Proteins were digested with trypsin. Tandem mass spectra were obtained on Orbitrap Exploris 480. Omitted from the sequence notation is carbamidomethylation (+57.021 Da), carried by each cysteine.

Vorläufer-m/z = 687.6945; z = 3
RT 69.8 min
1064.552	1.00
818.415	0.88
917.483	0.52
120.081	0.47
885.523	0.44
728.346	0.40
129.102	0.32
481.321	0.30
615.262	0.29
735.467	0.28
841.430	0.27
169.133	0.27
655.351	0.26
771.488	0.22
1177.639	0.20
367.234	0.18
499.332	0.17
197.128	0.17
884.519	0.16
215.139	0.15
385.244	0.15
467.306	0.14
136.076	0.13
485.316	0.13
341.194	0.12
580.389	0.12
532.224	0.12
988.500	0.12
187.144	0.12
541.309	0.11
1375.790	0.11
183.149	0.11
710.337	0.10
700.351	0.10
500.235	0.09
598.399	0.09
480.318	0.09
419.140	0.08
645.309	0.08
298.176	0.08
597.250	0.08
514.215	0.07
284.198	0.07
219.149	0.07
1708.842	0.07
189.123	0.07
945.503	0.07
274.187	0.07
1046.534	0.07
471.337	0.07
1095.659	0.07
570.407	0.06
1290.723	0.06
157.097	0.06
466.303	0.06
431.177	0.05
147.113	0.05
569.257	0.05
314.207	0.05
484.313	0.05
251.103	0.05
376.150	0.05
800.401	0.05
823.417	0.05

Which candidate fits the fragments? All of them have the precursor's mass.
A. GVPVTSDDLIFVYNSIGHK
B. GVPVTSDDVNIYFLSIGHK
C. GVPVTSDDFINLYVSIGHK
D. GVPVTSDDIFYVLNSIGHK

Candidate A. Number of matched b and y ions: 11 for A, 6 for B, 6 for C and 8 for D.

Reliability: 99%
Peak assignments:
y9 1064.552
y7 818.415
y8 917.483
Imm-F 120.081
a2 129.102
internal-PVTSDD 615.262
internal-VP-CO 169.133
y6 655.351
y10 1177.639
internal-VP 197.128
Imm-Y 136.076
y3 341.194
y5 541.309
internal-PVTSD 500.235
internal-TSDD 419.140
internal-PVT 298.176
y15 1708.842
y9-H2O 1046.534
y11 1290.723
b2 157.097
internal-SDDL 431.177
y1 147.113
y7-H2O 800.401